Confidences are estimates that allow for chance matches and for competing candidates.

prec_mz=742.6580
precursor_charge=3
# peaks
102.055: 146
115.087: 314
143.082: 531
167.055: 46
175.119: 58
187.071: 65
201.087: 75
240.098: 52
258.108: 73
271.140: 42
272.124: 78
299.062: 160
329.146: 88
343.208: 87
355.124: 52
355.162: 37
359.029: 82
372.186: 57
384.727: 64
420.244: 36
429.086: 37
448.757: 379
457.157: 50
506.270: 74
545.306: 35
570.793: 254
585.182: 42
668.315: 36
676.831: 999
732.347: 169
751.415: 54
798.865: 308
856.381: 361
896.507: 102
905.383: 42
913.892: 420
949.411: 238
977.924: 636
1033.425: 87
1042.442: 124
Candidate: AAEGADDDEPDEDGAPATRPAR (prob. 99%)
Modified residues: none
Elemental formula: C88H136N28O40
Theoretical neutral mass: 2224.9469 Da
Precursor error: +2.4 ppm
Intensity explained: 90%
Bonds covered: 14 of 21
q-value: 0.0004
From protein: Ribosomal silencing factor RsfS (rsfS, Q2SZT4)
Organism: Burkholderia thailandensis
Fragment matches: 102.06 = imm E, 115.09 = a(2), 143.08 = b(2), 175.12 = y(1), 187.07 = internal EG, 201.09 = internal AE, 240.10 = internal AEG-H2O, 258.11 = internal AEG, 272.12 = b(3), 329.15 = b(4), 343.21 = y(3), 384.73 = y(7) 2+, 420.24 = y(8) 2+, 448.76 = y(9) 2+, 457.16 = internal DDEP, 506.27 = y(10) 2+, 570.79 = y(11) 2+, 668.32 = y(13)-NH3 2+, 676.83 = y(13) 2+, 732.35 = y(14)-H2O 2+, 751.42 = y(7)-NH3, 798.87 = y(15) 2+, 856.38 = y(16) 2+, 896.51 = y(9), 905.38 = y(17)-NH3 2+, 913.89 = y(17) 2+, 949.41 = y(18) 2+, 977.92 = y(19) 2+, 1042.44 = y(20) 2+

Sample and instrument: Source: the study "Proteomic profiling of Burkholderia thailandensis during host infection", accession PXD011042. The study covers Homo sapiens and Burkholderia thailandensis. The study applies BONCAT labelling (azidonorleucine incorporated through an engineered methionyl-tRNA synthetase, then biotin click chemistry and streptavidin enrichment) to Burkholderia thailandensis. It profiles the bacterial proteome during infection of A549 human lung epithelial cells and compares it with bacterial monoculture in LB. Input lysates and enriched eluates were analysed, with three biological replicates per condition for the quantitative comparison. Sample details: extract: total lysate (input); fraction: gel band 10. Digestion of the proteins employed trypsin. Instrument used: Q Exactive.